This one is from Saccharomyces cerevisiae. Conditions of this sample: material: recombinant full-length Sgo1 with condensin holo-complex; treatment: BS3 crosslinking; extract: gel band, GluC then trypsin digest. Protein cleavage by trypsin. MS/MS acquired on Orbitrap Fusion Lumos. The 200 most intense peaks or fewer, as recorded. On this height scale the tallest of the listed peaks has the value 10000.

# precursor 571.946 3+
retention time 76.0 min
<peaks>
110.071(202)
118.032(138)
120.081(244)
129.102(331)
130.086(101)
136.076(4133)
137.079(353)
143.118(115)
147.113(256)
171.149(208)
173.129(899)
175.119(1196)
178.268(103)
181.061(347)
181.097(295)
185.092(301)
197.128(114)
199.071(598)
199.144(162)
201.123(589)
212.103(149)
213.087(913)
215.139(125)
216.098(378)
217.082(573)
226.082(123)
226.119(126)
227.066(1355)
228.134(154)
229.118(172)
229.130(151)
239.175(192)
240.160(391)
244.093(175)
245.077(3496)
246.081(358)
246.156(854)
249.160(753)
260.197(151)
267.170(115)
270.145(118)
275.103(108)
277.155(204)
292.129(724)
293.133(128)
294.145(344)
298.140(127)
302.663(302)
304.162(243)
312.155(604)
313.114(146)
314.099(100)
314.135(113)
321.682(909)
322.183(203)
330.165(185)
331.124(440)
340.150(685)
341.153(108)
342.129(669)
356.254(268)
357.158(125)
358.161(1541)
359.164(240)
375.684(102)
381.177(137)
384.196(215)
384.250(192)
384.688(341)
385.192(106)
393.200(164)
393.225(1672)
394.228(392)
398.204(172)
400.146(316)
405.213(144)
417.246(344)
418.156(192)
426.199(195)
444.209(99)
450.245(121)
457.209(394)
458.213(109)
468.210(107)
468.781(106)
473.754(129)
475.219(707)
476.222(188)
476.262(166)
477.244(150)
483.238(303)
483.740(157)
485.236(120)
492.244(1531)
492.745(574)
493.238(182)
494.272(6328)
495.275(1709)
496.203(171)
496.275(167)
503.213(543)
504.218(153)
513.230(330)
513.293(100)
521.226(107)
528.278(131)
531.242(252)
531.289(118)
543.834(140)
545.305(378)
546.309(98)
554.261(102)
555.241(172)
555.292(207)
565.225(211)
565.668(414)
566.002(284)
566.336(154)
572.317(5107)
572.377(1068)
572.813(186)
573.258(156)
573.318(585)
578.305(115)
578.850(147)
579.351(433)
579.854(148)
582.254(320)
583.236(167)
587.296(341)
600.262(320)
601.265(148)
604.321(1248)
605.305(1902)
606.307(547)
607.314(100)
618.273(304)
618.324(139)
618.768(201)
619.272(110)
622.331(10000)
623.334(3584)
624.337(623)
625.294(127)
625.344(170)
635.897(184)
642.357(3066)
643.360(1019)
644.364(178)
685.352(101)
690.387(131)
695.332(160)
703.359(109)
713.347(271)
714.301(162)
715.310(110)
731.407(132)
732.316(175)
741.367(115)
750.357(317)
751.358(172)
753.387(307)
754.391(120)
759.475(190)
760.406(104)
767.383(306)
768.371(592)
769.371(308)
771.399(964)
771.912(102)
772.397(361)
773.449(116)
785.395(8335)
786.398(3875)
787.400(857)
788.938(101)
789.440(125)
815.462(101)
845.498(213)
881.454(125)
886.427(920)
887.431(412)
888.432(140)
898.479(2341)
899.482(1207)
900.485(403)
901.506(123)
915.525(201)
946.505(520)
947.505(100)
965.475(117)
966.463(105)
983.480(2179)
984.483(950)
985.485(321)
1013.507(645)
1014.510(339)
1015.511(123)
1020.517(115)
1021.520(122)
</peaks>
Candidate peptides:
* SLSQDSIPDEPQLRE (99%)
Elemental formula: C71H116N20O29 | Share of listed intensity explained: 17% | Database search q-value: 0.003 | Measured neutral mass: 1712.816 Da
Matched peaks:
173.13: a2+
201.12: b2+
270.15: b3-H2O+
304.16: y2+
321.68: y5++
322.18: y5++ 13C
398.20: b4-H2O+
417.25: y3+
483.24: y8-H2O++
483.74: y8-H2O++ 13C
492.24: y8++
492.75: y8++ 13C
513.23: b5-H2O+
528.28: y4-NH3+
531.24: b5+
545.31: y4+
546.31: y4+ 13C
600.26: b6-H2O+
601.27: b6-H2O+ 13C
618.27: b6+
619.27: b6+ 13C
642.36: y5+
643.36: y5+ 13C
644.36: y5+ 13C2
713.35: b7-H2O+
753.39: y6-H2O+
754.39: y6-H2O+ 13C
771.40: y6+
772.40: y6+ 13C
886.43: y7+
887.43: y7+ 13C
888.43: y7+ 13C2
965.48: y8-H2O+
983.48: y8+
984.48: y8+ 13C
985.49: y8+ 13C2